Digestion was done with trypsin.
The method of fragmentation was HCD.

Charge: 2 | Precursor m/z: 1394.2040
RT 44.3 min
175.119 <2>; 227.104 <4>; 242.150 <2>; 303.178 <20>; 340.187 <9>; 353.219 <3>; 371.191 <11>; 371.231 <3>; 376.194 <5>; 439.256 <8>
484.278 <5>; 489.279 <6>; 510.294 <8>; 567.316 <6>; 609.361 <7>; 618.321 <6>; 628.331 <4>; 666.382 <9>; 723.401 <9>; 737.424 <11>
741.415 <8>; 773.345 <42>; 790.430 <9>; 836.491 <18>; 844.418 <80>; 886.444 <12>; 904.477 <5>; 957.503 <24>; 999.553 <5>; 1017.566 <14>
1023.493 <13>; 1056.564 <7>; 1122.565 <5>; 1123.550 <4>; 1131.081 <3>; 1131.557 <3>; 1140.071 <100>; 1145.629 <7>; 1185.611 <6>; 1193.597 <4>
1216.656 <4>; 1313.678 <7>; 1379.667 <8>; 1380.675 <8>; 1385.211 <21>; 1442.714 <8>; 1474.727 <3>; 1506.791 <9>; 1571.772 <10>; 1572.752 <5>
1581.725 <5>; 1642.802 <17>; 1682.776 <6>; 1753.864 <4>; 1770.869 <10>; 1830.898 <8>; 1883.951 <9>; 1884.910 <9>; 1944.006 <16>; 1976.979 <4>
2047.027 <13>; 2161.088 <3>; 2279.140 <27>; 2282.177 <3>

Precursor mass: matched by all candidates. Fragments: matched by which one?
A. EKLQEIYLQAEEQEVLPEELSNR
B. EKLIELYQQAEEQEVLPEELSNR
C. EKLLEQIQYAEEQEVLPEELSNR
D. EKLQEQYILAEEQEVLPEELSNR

(A)

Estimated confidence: 99%
Peak identities: [(175.119, "y1+"), (376.194, "y3+"), (489.279, "y4+"), (618.321, "y5+"), (844.418, "y7+"), (957.503, "y8+"), (1056.564, "y9+"), (1185.611, "y10+"), (1313.678, "y11+"), (1442.714, "y12+"), (1571.772, "y13+"), (1642.802, "y14+"), (1770.869, "y15+"), (1883.951, "y16+"), (2047.027, "y17+"), (371.231, "b3+"), (628.331, "b5+"), (741.415, "b6+"), (904.477, "b7+"), (1017.566, "b8+"), (1145.629, "b9+"), (1216.656, "b10+"), (1474.727, "b12+"), (1830.898, "b15+"), (1944.006, "b16+"), (353.219, "b3-H2O+"), (723.401, "b6-H2O+"), (999.553, "b8-H2O+"), (1385.211, "p-H2O++"), (227.104, "internal-PE"), (242.150, "internal-LQ"), (340.187, "internal-LPE"), (371.191, "internal-LQE"), (439.256, "internal-EVLP"), (484.278, "internal-LQEI")]